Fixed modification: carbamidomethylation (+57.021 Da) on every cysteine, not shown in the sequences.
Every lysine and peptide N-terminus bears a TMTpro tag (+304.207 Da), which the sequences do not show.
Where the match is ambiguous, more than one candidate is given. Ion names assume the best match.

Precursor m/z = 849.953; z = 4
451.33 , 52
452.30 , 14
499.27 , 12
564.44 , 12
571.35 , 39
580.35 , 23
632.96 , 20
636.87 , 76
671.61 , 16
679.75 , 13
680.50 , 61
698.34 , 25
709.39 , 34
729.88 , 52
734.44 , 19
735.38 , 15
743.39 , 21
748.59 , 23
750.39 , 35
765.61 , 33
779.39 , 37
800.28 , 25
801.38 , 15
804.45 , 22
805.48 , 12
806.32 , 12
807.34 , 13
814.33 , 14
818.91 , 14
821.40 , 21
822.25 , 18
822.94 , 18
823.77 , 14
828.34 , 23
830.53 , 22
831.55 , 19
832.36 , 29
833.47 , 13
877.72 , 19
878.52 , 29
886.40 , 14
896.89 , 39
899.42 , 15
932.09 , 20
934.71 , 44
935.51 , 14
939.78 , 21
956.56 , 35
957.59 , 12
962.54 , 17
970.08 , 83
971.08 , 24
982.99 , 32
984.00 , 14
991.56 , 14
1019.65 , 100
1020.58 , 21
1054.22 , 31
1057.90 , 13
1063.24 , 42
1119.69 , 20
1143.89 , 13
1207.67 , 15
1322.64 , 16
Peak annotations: y1 +K = 451.33; y2 +E = 580.35; y3 +E = 709.39; y4^2 +K = 571.35; y5^2 +M = 636.87; y6^2 +S = 680.50; y8^2 +AV = 765.61; b14^2 = 934.71; b15^2 +A = 970.08; b16^2 +V = 1019.65; b17^2 +S = 1063.24; b4-18 = 779.39; b12-18^2 = 804.45; b17-18^2 = 1054.22; b18-18^2 = 1119.69; y7^2 or y14^3 = 729.88; y1 iso1 = 452.30
First choice: SEM(+15.99)EEALTAITEELAVSMKEEK [99%]
Monoisotopic mass: 3395.7873 Da; Intensity explained: 46%; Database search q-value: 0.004; Protein: Neurofilament medium polypeptide (NEFM, P07197); Species: Homo sapiens; Neutral mass: 3395.783 Da; Residues the ladder does not order: S1-L14

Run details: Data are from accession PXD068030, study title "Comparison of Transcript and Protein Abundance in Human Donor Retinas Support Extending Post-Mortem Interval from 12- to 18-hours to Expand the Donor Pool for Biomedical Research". Sample species: Homo sapiens. Conditions of this sample: material: retina (macular punch inferior to fovea); mixed in multiplex: post-mortem interval 12 h and 18 h, 7 donors; fraction: high pH fraction 26% acetonitrile. Enzymatic digestion was performed using trypsin. Instrument: Orbitrap Eclipse (fragmentation by CID). Fragment masses are of low resolution, good to about 0.5 m/z.